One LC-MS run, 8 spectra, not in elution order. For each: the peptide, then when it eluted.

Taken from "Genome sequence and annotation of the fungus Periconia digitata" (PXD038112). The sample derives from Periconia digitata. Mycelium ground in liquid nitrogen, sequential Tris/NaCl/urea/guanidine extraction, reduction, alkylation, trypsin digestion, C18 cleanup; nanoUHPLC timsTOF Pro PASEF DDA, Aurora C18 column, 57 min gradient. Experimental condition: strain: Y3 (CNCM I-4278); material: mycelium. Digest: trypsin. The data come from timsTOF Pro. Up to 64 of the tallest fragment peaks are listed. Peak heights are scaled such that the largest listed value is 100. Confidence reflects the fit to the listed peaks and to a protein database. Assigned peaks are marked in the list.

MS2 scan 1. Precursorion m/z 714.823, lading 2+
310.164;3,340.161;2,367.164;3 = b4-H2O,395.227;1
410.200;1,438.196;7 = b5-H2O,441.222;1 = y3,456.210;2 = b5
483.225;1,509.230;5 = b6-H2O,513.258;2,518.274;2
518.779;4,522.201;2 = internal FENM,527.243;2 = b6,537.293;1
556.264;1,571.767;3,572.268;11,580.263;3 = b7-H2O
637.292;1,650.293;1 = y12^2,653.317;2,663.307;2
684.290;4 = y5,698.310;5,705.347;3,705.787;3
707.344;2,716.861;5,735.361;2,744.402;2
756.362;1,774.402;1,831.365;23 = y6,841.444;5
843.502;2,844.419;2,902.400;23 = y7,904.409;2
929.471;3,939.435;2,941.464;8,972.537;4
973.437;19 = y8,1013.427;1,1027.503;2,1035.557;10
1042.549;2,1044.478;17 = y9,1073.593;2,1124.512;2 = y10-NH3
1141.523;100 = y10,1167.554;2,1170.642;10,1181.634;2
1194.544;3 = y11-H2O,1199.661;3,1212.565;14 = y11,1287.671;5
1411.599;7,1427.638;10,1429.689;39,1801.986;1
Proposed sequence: ESAPAAAFENMYK 0.99
Retention time: 28.1 min

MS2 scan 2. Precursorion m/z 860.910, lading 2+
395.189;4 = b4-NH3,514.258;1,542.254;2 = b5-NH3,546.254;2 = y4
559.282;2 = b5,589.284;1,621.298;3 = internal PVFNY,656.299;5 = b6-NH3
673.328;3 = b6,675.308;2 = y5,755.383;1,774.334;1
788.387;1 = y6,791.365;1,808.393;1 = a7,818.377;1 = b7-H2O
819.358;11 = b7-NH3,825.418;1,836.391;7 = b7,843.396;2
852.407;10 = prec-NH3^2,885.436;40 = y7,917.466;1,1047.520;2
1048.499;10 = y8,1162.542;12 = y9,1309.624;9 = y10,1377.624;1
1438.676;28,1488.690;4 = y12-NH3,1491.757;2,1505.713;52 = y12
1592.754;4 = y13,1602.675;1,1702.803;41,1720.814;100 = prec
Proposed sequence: QSPVFNYPIEEQNR 0.99
Retention time: 27.7 min

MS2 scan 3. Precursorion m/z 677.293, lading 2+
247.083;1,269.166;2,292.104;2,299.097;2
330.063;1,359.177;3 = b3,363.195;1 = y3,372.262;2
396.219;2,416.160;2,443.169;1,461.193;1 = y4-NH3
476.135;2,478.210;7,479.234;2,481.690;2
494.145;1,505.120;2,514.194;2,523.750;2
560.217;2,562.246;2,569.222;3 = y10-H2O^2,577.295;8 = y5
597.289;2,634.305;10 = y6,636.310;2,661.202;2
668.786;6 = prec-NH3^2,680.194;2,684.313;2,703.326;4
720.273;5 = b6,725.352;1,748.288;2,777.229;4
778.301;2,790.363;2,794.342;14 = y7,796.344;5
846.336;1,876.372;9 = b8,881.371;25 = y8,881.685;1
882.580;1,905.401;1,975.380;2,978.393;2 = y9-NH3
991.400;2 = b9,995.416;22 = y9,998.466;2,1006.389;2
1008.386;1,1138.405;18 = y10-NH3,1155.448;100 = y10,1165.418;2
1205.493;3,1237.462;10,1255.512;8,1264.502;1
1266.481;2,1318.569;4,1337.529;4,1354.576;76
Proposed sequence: VVC[Carbamidomethyl]NSC[Carbamidomethyl]GVDTSR 0.99
Retention time: 9.5 min

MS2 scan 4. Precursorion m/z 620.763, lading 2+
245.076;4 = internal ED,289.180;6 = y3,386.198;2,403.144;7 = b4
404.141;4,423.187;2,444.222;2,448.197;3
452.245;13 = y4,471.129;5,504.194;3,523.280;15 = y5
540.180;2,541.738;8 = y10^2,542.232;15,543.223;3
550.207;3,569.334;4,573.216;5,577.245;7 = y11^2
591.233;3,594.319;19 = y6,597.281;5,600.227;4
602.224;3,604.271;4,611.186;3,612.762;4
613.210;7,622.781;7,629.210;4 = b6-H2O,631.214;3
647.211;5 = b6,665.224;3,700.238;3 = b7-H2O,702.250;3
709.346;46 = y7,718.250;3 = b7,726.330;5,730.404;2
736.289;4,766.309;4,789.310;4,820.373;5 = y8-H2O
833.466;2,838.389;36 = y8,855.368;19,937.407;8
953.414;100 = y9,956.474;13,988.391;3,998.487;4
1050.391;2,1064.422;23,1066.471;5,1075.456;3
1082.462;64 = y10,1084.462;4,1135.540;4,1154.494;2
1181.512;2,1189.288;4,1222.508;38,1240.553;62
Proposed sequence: SAEDEDAAYAAK 0.99
Retention time: 10.4 min

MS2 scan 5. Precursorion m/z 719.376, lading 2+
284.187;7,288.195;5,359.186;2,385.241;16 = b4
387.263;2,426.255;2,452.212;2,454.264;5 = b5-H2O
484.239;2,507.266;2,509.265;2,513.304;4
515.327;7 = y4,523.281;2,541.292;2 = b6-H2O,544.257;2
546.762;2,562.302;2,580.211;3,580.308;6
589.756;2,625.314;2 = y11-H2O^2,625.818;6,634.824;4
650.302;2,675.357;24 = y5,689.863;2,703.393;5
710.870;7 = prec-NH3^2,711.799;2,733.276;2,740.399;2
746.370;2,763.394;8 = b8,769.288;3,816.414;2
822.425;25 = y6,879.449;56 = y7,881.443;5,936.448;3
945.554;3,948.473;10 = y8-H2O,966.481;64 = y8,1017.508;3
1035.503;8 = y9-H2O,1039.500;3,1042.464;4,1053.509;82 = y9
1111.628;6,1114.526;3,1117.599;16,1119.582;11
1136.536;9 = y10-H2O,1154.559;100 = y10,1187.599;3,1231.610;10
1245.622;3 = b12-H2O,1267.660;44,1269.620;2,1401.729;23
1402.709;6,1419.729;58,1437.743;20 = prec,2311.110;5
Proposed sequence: GLLTSSGFC[Carbamidomethyl]QVLR 0.99
Retention time: 32.7 min

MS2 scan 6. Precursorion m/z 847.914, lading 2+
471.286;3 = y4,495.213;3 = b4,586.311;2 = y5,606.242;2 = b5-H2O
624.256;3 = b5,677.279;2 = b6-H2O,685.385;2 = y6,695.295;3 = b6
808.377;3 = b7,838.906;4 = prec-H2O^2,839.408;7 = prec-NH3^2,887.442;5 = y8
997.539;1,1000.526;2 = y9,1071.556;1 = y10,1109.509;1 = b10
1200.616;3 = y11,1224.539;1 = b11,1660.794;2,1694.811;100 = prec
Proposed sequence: EHDIEAISDVDPNLK 0.99
Retention time: 26.7 min

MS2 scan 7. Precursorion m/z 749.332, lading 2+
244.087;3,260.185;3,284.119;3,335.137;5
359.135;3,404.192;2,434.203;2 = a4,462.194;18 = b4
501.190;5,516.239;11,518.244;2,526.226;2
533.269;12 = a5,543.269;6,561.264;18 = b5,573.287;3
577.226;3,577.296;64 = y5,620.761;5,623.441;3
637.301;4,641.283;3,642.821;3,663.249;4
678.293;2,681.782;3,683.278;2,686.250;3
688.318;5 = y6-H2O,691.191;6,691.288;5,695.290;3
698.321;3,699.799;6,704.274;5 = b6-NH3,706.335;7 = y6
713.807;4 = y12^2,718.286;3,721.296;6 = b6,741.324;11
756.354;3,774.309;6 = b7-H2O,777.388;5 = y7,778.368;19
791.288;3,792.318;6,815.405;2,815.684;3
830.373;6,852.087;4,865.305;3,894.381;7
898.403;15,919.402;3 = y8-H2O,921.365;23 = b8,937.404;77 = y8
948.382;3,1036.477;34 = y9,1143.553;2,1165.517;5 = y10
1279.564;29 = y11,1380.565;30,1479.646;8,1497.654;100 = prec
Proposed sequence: AFNEVC[Carbamidomethyl]AEPGFEK 0.99
Retention time: 23.3 min

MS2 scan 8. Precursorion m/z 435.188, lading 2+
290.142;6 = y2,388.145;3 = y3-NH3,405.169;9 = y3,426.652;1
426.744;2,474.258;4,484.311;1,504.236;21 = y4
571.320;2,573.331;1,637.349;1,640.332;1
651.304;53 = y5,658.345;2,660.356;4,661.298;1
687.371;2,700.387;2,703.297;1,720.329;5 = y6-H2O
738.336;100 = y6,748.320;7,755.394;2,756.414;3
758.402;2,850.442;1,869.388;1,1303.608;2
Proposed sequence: MSFVDDR 0.99
Retention time: 16.6 min